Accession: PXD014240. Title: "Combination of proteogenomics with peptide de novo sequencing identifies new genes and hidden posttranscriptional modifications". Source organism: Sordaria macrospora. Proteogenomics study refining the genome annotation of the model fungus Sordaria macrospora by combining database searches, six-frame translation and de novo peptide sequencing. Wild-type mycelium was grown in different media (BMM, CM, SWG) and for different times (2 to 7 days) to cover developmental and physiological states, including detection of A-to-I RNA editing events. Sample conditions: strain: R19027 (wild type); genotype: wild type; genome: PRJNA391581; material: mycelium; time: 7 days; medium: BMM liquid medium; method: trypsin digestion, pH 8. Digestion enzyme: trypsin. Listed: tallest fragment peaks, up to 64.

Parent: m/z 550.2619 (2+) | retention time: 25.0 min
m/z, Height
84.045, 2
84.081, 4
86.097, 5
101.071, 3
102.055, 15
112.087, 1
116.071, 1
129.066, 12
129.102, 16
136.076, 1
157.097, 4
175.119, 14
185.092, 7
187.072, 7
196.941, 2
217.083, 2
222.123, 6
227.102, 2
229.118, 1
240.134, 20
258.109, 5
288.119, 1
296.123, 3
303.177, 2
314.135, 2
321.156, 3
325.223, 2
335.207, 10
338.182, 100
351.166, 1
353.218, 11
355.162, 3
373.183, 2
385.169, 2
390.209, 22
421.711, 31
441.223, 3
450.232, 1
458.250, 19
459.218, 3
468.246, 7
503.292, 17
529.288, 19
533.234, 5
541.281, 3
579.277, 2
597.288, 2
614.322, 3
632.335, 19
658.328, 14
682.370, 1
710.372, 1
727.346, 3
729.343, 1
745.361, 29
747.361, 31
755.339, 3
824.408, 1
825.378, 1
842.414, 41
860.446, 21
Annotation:
* 175.119 = y1 +R
* 458.250 = y3 +PW
* 529.288 = y4 +A
* 658.328 = y5 +E
* 745.361 = y6 +S
* 373.183 = y6++
* 842.414 = y7 +P
* 421.711 = y7++
* 129.066 = b2 +AG
* 258.109 = b3 +E
* 355.162 = b4 +P
* 441.223 = y3-NH3
* 321.156 = y5-NH3++
* 727.346 = y6-H2O
* 824.408 = y7-H2O
* 101.071 = a2
* 288.119 = internal SEA
* 296.123 = internal EPS-H2O
* 314.135 = internal EPS
* 385.169 = internal PSEA
* 84.045 = imm(E-H2O)
* 102.055 = imm(E)
* 112.087 = imm(R-NH3)
Best hit: AGEPSEAPWR
Reliability: 99%
Other contenders: nothing close
Mods: none
Formula: C48H70N14O16
Calculated monoisotopic mass: 1098.5094 Da
Cleavages seen: 7 of 9
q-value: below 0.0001
Protein match: Probable endonuclease LCL3 (SMACR_05033, A0A8S9A2R0)
Taxon: Sordaria macrospora
Observed mass: 1098.509 Da
Order not shown by the fragments: A1-G2, P8-W9